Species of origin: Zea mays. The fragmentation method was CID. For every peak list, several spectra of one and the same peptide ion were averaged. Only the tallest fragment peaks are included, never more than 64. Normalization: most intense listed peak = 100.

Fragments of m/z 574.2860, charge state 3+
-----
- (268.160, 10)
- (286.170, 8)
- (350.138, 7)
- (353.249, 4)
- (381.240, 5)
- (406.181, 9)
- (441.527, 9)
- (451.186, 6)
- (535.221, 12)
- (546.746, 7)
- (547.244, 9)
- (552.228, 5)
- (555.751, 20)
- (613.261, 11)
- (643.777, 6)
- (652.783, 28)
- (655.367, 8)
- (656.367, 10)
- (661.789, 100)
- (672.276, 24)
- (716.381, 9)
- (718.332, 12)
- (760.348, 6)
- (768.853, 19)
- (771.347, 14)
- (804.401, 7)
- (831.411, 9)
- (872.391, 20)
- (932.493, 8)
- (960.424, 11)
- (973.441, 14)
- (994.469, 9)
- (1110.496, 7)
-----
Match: ALTIPDHTTVHEAC(cam)R
ID confidence: 0.99
Calculated monoisotopic mass: 1719.8363 Da
Residues the ladder does not order: A1-L2, A13-R15
Assignments:
-----
- (268.160, 10) [b3-H2O]
- (286.170, 8) [b3]
- (350.138, 7) [internal-PDH]
- (353.249, 4) [none]
- (381.240, 5) [b4-H2O]
- (406.181, 9) [y3]
- (441.527, 9) [none]
- (451.186, 6) [internal-PDHT]
- (535.221, 12) [y4]
- (546.746, 7) [y9-H2O 2+]
- (547.244, 9) [y9-H2O 2+ isotope]
- (552.228, 5) [internal-PDHTT]
- (555.751, 20) [y9 2+]
- (613.261, 11) [y10 2+]
- (643.777, 6) [none]
- (652.783, 28) [y11-H2O 2+]
- (655.367, 8) [none]
- (656.367, 10) [none]
- (661.789, 100) [y11 2+]
- (672.276, 24) [y5]
- (716.381, 9) [none]
- (718.332, 12) [y12 2+]
- (760.348, 6) [none]
- (768.853, 19) [y13 2+]
- (771.347, 14) [y6]
- (804.401, 7) [none]
- (831.411, 9) [none]
- (872.391, 20) [y7]
- (932.493, 8) [none]
- (960.424, 11) [none]
- (973.441, 14) [y8]
- (994.469, 9) [none]
- (1110.496, 7) [y9]
-----